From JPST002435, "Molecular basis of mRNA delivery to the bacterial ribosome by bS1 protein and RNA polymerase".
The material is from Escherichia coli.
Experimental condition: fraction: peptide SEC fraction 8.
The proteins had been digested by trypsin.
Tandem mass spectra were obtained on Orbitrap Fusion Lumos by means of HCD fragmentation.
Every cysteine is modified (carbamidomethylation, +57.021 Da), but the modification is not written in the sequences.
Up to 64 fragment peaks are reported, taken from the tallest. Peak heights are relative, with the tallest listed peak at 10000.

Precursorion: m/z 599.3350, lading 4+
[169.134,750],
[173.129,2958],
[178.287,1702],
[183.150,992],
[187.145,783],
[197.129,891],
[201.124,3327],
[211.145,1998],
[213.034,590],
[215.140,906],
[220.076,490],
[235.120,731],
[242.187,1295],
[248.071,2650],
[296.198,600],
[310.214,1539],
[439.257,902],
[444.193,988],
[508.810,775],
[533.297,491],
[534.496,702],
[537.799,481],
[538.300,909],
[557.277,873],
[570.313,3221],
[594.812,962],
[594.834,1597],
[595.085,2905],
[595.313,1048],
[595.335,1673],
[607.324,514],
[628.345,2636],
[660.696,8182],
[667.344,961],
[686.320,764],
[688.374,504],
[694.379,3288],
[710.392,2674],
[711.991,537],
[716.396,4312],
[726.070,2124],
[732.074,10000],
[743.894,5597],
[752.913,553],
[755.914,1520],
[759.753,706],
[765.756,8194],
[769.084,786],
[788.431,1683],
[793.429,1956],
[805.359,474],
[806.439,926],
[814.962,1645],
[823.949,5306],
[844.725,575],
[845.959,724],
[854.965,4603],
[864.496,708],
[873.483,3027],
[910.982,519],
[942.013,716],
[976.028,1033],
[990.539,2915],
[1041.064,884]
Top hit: VTITPHVAAITRPAEAVEYISR (0.99)
Modified residues: none
Elemental formula: C107H176N30O32
Monoisotopic mass: 2393.3067 Da
Mass error: +1.8 ppm
Bonds covered: 12 of 21
Protein: Glyoxylate/hydroxypyruvate reductase A (ghrA, Q8X9K1)
Order taken from the database: I10-A16, Y19-R22
Annotation: y4+ 538.300; y5+ 667.344; y13++ 752.913; y14++ 788.431; y15++ 823.949; y16++ 873.483; y17++ 942.013; y17+++ 628.345; y18++ 990.539; y18+++ 660.696; y19++ 1041.064; y19+++ 694.379; y20+++ 732.074; y21+++ 765.756; b2+ 201.124; b16++ 814.962; b17++ 864.496; b3-H2O+ 296.198; a2+ 173.129; parent-H2O++++ 594.834; parent-NH3++++ 595.085; int TI-CO 187.145; int TI-H2O 197.129; int TI 215.140; int PH 235.120; parent-NH3++++ iso1 595.335